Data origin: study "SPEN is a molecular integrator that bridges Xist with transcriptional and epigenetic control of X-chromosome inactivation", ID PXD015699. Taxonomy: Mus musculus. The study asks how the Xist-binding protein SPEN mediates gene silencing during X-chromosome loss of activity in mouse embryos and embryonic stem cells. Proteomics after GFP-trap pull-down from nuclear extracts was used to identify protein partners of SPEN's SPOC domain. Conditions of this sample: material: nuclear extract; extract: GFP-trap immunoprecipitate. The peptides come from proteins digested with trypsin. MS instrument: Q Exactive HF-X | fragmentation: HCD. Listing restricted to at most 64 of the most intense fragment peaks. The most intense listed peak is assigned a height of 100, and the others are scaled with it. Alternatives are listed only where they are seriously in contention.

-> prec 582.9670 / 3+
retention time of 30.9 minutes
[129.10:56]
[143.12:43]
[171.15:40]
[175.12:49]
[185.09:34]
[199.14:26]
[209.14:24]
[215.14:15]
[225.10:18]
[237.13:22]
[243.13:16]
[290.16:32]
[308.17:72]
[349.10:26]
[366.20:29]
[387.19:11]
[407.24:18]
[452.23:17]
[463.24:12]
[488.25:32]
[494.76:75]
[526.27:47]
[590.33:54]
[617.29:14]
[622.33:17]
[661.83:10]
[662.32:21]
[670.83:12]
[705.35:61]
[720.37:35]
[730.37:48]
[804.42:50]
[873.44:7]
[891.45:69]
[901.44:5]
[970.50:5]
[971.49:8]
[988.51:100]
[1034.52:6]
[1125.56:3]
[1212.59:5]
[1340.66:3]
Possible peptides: {"GLHVQSHPSVDSNLTR": "near certain"}
Calculated mass: 1745.8809 Da
Error: -1.0 ppm
Intensity explained: 75%
Bond coverage: 11 of 15
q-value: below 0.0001
Organism: Mus musculus
Annotation:
143.12,a2
175.12,y1
185.09,int PS
209.14,int HV-CO
215.14,int LT
225.10,int SH
237.13,int HV
290.16,b3-H2O
308.17,b3
407.24,b4
452.23,int HVQS
463.24,b9-H2O^2+
494.76,y9^2+
526.27,y14^3+
590.33,y5
622.33,b6
661.83,y12-H2O^2+
662.32,y12-NH3^2+
670.83,y12^2+
705.35,y6
720.37,y13^2+
804.42,y7
873.44,y8-H2O
891.45,y8
970.50,y9-H2O
971.49,y9-NH3
988.51,y9
1125.56,y10
1212.59,y11
1340.66,y12